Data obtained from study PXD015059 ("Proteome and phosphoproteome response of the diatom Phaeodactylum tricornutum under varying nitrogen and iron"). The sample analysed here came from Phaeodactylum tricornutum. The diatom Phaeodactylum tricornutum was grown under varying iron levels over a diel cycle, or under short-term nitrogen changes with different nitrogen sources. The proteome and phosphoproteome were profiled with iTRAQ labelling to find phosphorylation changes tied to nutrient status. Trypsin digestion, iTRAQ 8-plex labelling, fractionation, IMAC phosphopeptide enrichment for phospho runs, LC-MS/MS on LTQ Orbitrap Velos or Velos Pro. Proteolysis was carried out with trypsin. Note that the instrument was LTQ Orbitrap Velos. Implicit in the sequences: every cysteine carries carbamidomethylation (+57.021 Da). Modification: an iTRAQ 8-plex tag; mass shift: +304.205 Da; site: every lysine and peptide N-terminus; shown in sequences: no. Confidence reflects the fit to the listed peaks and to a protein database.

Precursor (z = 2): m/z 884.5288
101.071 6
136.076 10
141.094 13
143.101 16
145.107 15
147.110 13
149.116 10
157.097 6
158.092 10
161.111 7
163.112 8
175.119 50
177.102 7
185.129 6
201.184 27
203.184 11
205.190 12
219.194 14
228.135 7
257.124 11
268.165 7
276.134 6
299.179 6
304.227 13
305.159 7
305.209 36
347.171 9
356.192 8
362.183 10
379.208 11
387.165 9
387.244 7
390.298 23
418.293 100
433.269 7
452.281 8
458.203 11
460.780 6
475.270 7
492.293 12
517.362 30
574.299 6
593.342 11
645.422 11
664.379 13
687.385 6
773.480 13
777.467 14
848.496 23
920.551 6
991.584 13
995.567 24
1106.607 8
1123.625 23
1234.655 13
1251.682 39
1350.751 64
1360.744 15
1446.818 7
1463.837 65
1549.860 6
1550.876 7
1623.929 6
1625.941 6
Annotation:
mz,ion
175.119,y1 +R
379.208,y3 +GF
492.293,y4 +L
593.342,y5 +T
664.379,y6 +A
777.467,y7 +L
848.496,y8 +A
995.567,y9 +F
1123.625,y10 +Q
1251.682,y11 +Q
1350.751,y12 +V
418.293,b1 +I
517.362,b2 +V
645.422,b3 +Q
773.480,b4 +Q
920.551,b5 +F
991.584,b6 +A
158.092,y1-NH3
305.159,y2-NH3
362.183,y3-NH3
475.270,y4-NH3
1106.607,y10-NH3
1234.655,y11-NH3
390.298,a1
185.129,AL internal
228.135,VQ internal
257.124,QQ internal
276.134,QF internal
347.171,QFA internal
356.192,VQQ internal
101.071,imm(Q)
Sequence: IVQQFALATLGFR
Probability: 99%
Modified residues: only the fixed ones; Calculated mass: 1767.0350 Da; Matched intensity: 59%; Backbone bonds with an ion: 11 of 12; From protein: Leucine-rich repeat-containing N-terminal plant-type domain-containing protein (PHATRDRAFT_46212, B7G0G8); Organism: Phaeodactylum tricornutum; Measured neutral mass: 1767.043 Da